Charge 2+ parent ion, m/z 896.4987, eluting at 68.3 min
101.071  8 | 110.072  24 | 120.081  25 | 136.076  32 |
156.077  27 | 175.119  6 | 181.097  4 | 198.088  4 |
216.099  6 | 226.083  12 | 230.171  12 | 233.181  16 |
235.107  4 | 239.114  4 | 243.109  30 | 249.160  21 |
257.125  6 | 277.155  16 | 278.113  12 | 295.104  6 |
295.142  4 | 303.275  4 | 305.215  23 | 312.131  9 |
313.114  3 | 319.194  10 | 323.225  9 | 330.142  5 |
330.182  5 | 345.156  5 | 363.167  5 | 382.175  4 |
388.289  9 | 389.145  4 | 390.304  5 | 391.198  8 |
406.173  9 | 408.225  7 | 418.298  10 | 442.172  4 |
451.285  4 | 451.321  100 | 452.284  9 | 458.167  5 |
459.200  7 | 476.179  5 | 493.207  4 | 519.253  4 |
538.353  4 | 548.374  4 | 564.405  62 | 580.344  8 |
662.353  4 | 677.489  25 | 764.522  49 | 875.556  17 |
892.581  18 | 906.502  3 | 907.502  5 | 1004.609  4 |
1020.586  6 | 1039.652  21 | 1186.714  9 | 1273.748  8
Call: IYNQSFFQSLLK[TMTpro]
ID confidence: 90%
Modified residues: a TMTpro tag on K12
Chemical formula: C79[13C]7H131N17[15N]2O22
Error: -3.5 ppm
Explained intensity: 68%
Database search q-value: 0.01
Precursor neutral mass: 1790.983 Da
Annotated peaks:
101.071  8 Imm-Q | 110.072  24 n/a | 120.081  25 Imm-F | 136.076  32 Imm-Y |
156.077  27 n/a | 175.119  6 n/a | 181.097  4 n/a | 198.088  4 QS-H2O internal |
216.099  6 QS internal | 226.083  12 n/a | 230.171  12 n/a | 233.181  16 n/a |
235.107  4 SF internal | 239.114  4 n/a | 243.109  30 NQ internal | 249.160  21 a2 |
257.125  6 n/a | 277.155  16 b2 | 278.113  12 YN internal | 295.104  6 n/a |
295.142  4 n/a | 303.275  4 n/a | 305.215  23 whole tag | 312.131  9 NQS-H2O internal |
313.114  3 n/a | 319.194  10 n/a | 323.225  9 n/a | 330.142  5 NQS internal |
330.182  5 n/a | 345.156  5 QSF-H2O internal | 363.167  5 QSF internal | 382.175  4 SFF internal |
388.289  9 n/a | 389.145  4 n/a | 390.304  5 n/a | 391.198  8 b3 |
406.173  9 YNQ internal | 408.225  7 n/a | 418.298  10 n/a | 442.172  4 n/a |
451.285  4 n/a | 451.321  100 y1 | 452.284  9 n/a | 458.167  5 n/a |
459.200  7 n/a | 476.179  5 n/a | 493.207  4 YNQS internal | 519.253  4 b4 |
538.353  4 n/a | 548.374  4 n/a | 564.405  62 y2 | 580.344  8 n/a |
662.353  4 n/a | 677.489  25 y3 | 764.522  49 y4 | 875.556  17 y5-NH3 |
892.581  18 y5 | 906.502  3 n/a | 907.502  5 n/a | 1004.609  4 n/a |
1020.586  6 n/a | 1039.652  21 y6 | 1186.714  9 y7 | 1273.748  8 y8

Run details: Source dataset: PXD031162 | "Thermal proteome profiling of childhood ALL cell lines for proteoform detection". The material is from Homo sapiens. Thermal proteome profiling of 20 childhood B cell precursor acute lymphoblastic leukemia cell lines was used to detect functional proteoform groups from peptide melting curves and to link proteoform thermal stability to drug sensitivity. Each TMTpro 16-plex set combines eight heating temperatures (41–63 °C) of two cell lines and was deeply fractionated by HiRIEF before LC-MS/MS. Experimental condition: material: cells; health: childhood B cell precursor acute lymphoblastic leukemia; extract: soluble protein after heat treatment; fraction: 55. Protease used: trypsin. Instrument used: Q Exactive HF. Fragmentation used: HCD.